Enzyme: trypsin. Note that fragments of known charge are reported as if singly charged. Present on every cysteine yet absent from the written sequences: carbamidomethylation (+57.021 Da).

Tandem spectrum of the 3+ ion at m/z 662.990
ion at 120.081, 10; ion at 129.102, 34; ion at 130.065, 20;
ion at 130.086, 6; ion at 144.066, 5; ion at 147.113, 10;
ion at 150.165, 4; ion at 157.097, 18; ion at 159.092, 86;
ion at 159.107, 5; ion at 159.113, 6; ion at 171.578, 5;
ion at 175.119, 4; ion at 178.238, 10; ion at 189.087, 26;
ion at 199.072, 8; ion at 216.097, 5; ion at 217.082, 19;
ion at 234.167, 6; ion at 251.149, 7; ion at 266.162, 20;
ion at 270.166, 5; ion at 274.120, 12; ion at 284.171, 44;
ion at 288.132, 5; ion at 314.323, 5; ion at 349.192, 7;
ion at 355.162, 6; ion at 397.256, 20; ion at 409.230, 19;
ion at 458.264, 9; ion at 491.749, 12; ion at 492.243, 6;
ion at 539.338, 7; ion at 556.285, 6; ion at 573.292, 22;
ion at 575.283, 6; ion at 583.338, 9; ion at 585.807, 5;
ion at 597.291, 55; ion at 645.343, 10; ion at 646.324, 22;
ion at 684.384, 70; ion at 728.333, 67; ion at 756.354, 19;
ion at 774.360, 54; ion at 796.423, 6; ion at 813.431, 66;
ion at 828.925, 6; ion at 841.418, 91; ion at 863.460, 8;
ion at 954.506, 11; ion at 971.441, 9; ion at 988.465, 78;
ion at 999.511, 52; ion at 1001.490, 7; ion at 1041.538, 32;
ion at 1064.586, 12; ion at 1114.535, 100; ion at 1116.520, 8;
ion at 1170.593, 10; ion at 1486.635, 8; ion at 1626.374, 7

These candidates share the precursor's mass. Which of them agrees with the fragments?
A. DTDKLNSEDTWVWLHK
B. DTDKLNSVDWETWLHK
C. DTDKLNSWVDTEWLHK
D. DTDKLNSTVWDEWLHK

Final answer: B, DTDKLNSVDWETWLHK.

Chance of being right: 0.99
Fragment annotation:
147.113: y1
284.171: y2
397.256: y3
583.338: y4
684.384: y5
813.431: y6
999.511: y7
1114.535: y8
217.082: b2
573.292: b5
774.360: b7
988.465: b9
129.102: y1-H2O
130.086: y1-NH3
266.162: y2-H2O
491.749: y7-NH3++
199.072: b2-H2O
756.354: b7-H2O
971.441: b9-NH3
189.087: a2
251.149: internal-LH
458.264: internal-TDKL
159.092: Imm-W